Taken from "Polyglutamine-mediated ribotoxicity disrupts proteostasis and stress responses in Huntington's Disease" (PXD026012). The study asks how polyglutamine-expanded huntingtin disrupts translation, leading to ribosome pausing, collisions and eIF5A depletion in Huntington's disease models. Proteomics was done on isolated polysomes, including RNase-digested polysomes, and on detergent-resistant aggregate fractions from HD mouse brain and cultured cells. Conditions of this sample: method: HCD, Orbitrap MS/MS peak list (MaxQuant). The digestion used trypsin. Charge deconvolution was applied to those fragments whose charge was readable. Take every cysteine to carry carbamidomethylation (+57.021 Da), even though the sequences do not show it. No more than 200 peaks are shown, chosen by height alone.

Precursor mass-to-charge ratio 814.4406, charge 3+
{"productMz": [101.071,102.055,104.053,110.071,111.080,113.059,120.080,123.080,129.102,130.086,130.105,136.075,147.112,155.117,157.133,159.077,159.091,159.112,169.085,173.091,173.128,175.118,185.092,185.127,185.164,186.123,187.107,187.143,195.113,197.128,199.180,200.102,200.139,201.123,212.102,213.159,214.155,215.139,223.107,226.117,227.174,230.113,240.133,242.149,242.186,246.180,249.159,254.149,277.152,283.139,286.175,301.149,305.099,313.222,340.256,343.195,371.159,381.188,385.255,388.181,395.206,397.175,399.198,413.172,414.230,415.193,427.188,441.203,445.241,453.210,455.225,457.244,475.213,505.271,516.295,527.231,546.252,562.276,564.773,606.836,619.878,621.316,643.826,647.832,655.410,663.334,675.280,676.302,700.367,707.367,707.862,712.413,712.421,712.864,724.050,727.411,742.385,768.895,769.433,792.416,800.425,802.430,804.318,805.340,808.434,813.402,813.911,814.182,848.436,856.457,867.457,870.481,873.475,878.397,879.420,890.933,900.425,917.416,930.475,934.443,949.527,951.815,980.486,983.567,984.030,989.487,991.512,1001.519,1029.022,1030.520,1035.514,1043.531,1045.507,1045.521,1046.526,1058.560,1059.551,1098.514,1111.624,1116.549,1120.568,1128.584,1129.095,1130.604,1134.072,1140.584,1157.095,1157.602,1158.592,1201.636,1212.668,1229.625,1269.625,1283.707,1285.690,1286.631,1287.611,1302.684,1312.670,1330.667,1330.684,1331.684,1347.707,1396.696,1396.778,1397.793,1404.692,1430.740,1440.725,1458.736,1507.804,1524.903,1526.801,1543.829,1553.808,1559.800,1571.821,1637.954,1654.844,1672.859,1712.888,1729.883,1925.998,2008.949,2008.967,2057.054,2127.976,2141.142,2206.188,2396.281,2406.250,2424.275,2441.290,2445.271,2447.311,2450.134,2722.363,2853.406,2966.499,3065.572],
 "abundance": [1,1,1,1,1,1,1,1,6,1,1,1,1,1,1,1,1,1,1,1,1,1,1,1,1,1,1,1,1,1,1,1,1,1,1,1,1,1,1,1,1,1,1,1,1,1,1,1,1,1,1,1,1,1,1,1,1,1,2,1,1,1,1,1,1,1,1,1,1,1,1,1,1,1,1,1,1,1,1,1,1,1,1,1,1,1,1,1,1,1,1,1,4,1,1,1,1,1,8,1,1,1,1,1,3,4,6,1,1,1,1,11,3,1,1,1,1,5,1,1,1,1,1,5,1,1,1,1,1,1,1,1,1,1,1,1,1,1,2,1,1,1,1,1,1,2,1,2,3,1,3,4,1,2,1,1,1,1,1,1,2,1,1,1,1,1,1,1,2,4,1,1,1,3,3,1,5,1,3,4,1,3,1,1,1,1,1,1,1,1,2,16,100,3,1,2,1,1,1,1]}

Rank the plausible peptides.
KGDSSAEELKLATQLTGPVMPIR
Assignment confidence: secure, 99%

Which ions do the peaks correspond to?
| m/z | ion |
|---|---|
| 2441.290 | p |
| 870.481 | y8 |
| 769.433 | y7 |
| 983.567 | y9 |
| 1571.821 | b15 |
| 917.416 | b9 |
| 1672.859 | b16 |
| 1229.625 | b12 |
| 712.421 | y6 |
| 1458.736 | b14 |
| 1212.668 | y11 |
| 1543.829 | a15 |
| 1729.883 | b17 |
| 808.434 | p-H2O(3+) |
| 1158.592 | b11 |
| 1654.844 | b16-H2O |
| 1553.808 | b15-H2O |
| 1111.624 | y10 |
| 1283.707 | y12 |
| 1440.725 | b14-H2O |
| 1157.602 | y22(2+) iso1 |
| 1330.684 | b13 |
| 385.255 | y3 |
| 1140.584 | b11-H2O |
| 1157.095 | y22(2+) |
| 1312.670 | b13-H2O |
| 175.118 | y1 |
| 516.295 | y4 |
| 1045.507 | b10 |
| 1925.998 | b19 |
| 301.149 | b3 |
| 2057.054 | b20 |
| 2141.142 | y20 |
| 101.071 | imm. Q |
| 1201.636 | a12 |
| 286.175 | int. LAT |
| 1637.954 | y15 |
| 546.252 | b6 |
| 1430.740 | a14 |
| 1128.584 | y21(2+) |
| 1397.793 | y13 iso1 |
| 1029.022 | b20(2+) |
| 1396.778 | y13 |
| 1302.684 | a13 |
| 104.053 | imm. M |
| 186.123 | b2 |
| 1130.604 | a11 |
| 102.055 | imm. E |
| 283.139 | b3-H2O |
| 343.195 | int. TQL |
| 414.230 | int. LATQ |
| 1331.684 | b13 iso1 |
| 388.181 | b4 |
| 475.213 | b5 |
| 371.159 | b4-NH3 |
| 254.149 | int. GPV |
| 1129.095 | y21(2+) iso1 |
| 313.222 | int. KLA |
| 606.836 | y11(2+) |

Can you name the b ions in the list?
b2, b3, b4, b5, b6, b9, b10, b11, b12, b13, b14, b15, b16, b17, b19 and b20.

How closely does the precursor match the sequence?
A theoretical m/z of 814.4405 puts the error at +0.2 ppm.

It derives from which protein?
Large ribosomal subunit protein eL13 (Rpl13, P47963, Mus musculus), residues 136 to 158.

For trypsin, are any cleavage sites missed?
n = 2; after K1 and K10.